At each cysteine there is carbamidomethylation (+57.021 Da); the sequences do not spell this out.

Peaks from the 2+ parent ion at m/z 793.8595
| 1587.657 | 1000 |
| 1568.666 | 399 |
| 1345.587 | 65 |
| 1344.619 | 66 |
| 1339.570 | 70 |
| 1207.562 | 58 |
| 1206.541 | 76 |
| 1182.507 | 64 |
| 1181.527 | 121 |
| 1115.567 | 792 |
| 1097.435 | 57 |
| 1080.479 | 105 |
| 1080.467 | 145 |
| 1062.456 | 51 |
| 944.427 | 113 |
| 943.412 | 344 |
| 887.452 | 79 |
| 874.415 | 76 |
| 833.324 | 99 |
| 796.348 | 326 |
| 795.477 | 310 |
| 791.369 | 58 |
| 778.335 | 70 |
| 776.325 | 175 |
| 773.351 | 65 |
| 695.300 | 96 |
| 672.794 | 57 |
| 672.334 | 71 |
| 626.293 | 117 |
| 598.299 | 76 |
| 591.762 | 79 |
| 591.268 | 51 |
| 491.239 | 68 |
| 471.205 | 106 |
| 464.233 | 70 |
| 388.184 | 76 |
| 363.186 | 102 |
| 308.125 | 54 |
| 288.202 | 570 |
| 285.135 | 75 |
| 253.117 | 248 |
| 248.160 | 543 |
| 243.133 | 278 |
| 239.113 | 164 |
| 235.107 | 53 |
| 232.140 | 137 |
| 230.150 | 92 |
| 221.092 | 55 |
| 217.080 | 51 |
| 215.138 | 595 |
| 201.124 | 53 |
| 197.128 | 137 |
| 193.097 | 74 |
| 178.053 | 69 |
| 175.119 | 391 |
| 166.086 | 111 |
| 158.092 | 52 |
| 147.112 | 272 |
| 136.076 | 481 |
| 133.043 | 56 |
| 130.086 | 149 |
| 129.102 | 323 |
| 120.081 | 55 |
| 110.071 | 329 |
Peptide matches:
#1 EIYTHFTCATDTK 99%
Calculated monoisotopic mass: 1585.7083 Da; Precursor mass error: -2.4 ppm; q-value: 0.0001; Measured neutral mass: 1585.704 Da
Matched peaks:
| 1587.657 | 1000 | "?"
| 1568.666 | 399 | "?"
| 1345.587 | 65 | "?"
| 1344.619 | 66 | "?"
| 1339.570 | 70 | "b11"
| 1207.562 | 58 | "?"
| 1206.541 | 76 | "?"
| 1182.507 | 64 | "?"
| 1181.527 | 121 | "y10"
| 1115.567 | 792 | "?"
| 1097.435 | 57 | "?"
| 1080.479 | 105 | "y9"
| 1080.467 | 145 | "?"
| 1062.456 | 51 | "y9-H2O"
| 944.427 | 113 | "?"
| 943.412 | 344 | "y8"
| 887.452 | 79 | "?"
| 874.415 | 76 | "b7-H2O"
| 833.324 | 99 | "?"
| 796.348 | 326 | "y7"
| 795.477 | 310 | "?"
| 791.369 | 58 | "b6"
| 778.335 | 70 | "y7-H2O"
| 776.325 | 175 | "?"
| 773.351 | 65 | "b6-H2O"
| 695.300 | 96 | "y6"
| 672.794 | 57 | "y11^2"
| 672.334 | 71 | "?"
| 626.293 | 117 | "b5-H2O"
| 598.299 | 76 | "?"
| 591.762 | 79 | "?"
| 591.268 | 51 | "y10^2"
| 491.239 | 68 | "?"
| 471.205 | 106 | "?"
| 464.233 | 70 | "y4"
| 388.184 | 76 | "b3-H2O"
| 363.186 | 102 | "y3"
| 308.125 | 54 | "?"
| 288.202 | 570 | "?"
| 285.135 | 75 | "internal HF"
| 253.117 | 248 | "?"
| 248.160 | 543 | "y2"
| 243.133 | 278 | "b2"
| 239.113 | 164 | "internal TH"
| 235.107 | 53 | "?"
| 232.140 | 137 | "?"
| 230.150 | 92 | "y2-H2O"
| 221.092 | 55 | "?"
| 217.080 | 51 | "internal TD"
| 215.138 | 595 | "a2"
| 201.124 | 53 | "?"
| 197.128 | 137 | "?"
| 193.097 | 74 | "?"
| 178.053 | 69 | "?"
| 175.119 | 391 | "?"
| 166.086 | 111 | "?"
| 158.092 | 52 | "?"
| 147.112 | 272 | "y1"
| 136.076 | 481 | "imm. Y"
| 133.043 | 56 | "imm. C(cam)"
| 130.086 | 149 | "y1-NH3"
| 129.102 | 323 | "y1-H2O"
| 120.081 | 55 | "imm. F"
| 110.071 | 329 | "imm. H"

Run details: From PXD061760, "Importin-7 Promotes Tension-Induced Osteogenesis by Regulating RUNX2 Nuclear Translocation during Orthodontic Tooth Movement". Source organism: Rattus norvegicus. Sample conditions: material: bone marrow mesenchymal stem cells (lysate); pull-down: IgG control; extract: immunoprecipitate. Protease for the digest: trypsin. The instrument was Q Exactive. Fragment m/z values are singly charged equivalents where a charge could be assigned, and as recorded otherwise.